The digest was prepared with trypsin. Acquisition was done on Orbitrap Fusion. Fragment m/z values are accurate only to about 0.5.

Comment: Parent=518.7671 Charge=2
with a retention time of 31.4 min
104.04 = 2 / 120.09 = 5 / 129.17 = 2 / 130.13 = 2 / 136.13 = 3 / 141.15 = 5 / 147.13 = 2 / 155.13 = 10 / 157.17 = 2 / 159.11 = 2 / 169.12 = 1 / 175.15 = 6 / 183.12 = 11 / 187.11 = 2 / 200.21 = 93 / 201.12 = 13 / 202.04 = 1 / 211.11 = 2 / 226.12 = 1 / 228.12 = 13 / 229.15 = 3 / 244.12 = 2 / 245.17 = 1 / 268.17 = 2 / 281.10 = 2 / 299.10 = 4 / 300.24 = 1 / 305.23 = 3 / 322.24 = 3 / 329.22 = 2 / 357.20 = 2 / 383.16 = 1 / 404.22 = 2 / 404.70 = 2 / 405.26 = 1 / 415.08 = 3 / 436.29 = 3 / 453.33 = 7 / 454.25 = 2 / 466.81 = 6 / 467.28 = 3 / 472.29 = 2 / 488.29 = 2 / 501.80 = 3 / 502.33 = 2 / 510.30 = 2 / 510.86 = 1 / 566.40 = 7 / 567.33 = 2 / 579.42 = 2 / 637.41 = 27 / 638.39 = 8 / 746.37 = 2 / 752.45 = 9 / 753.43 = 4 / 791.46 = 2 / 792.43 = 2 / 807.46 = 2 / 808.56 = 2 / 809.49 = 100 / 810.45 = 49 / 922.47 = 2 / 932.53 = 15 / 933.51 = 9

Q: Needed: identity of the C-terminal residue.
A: R, that is, arginine.

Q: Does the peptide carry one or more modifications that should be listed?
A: No.

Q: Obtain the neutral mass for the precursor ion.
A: The neutral mass is 1035.520 Da, from (m/z − 1.00728) × 2.

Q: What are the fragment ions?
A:
y(1)+ 175.15
y(2)+ 322.24
y(5)+ 637.41
y(6)+ 752.45
y(7)+ 809.49
b(2)+ 228.12
y(1)-H2O+ 157.17
y(2)-NH3+ 305.23
y(3)-NH3+ 436.29
y(7)-NH3+ 792.43
b(2)-NH3+ 211.11
a(2)+ 200.21
Imm-F 120.09
y(5)+ 13C 638.39
y(6)+ 13C 753.43
y(7)+ 13C 810.45

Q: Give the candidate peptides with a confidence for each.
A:
- NIGDALMFR - 0.99